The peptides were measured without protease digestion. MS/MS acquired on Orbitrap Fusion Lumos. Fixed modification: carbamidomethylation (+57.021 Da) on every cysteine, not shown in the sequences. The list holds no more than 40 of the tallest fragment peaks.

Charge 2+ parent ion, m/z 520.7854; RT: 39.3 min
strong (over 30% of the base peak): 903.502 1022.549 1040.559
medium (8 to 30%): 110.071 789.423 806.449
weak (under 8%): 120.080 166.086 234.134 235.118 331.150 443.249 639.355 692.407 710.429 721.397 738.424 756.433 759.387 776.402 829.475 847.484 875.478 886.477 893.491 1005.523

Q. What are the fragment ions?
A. 166.086 y1; 692.407 y6; 806.449 y7; 903.502 y8; 235.118 b2; 875.478 b8; 789.423 y7-NH3; 886.477 y8-NH3; 443.249 y8-H2O^2; 331.150 b3-H2O; 759.387 b7-NH3; 847.484 a8; 1040.559 p; 639.355 internal-PNTRIG; 110.071 Imm-H; 120.080 Imm-F

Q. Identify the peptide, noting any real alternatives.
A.
1) HPNTRIGVF (0.99)

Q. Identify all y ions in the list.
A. y1, y6, y7 and y8.

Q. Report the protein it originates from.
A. NADPH oxidase 2 (CYBB, P04839, Homo sapiens), residues 527 to 535.

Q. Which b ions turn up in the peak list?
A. b2 and b8.

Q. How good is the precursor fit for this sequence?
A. The calculated value is m/z 520.7854, and the resulting error is -0.1 ppm.